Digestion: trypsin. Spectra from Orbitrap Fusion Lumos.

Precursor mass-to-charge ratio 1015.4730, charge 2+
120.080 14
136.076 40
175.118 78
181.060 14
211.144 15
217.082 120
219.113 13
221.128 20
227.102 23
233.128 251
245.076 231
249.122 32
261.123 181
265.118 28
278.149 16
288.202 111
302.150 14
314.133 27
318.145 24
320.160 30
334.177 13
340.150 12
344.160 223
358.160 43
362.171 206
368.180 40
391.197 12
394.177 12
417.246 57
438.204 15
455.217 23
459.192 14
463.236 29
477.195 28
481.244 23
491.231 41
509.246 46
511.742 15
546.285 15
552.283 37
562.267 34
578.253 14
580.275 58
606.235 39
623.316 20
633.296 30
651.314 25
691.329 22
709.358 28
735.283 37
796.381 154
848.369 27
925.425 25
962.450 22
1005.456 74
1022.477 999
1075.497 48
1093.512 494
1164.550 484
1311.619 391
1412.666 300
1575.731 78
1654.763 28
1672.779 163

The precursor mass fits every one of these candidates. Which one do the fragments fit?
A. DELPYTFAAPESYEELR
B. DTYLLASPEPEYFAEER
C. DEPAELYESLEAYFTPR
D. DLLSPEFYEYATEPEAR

A; DELPYTFAAPESYEELR. Matched b and y ions by option: 17 for A, 3 for B, 2 for C and 1 for D.

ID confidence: 0.99
Peak annotations: 175.118: y1, 288.202: y2, 417.246: y3, 546.285: y4, 796.381: y6, 925.425: y7, 1022.477: y8, 511.742: y8^2, 1093.512: y9, 1164.550: y10, 1311.619: y11, 1412.666: y12, 1575.731: y13, 1672.779: y14, 245.076: b2, 358.160: b3, 455.217: b4, 1005.456: y8-17, 1075.497: y9-18, 1654.763: y14-18, 340.150: b3-18, 217.082: a2, 211.144: internal LP, 219.113: internal FA, 221.128: internal TF-28, 227.102: internal PE, 233.128: internal PY-28, 249.122: internal TF, 261.123: internal PY, 265.118: internal YT, 302.150: internal TFA-18, 314.133: internal PES, 320.160: internal TFA, 344.160: internal PYT-18, 362.171: internal PYT, 391.197: internal TFAA, 477.195: internal PESY, 580.275: internal PYTFA, 606.235: internal PESYE, 651.314: internal PYTFAA, 735.283: internal PESYEE, 120.080: immonium F, 136.076: immonium Y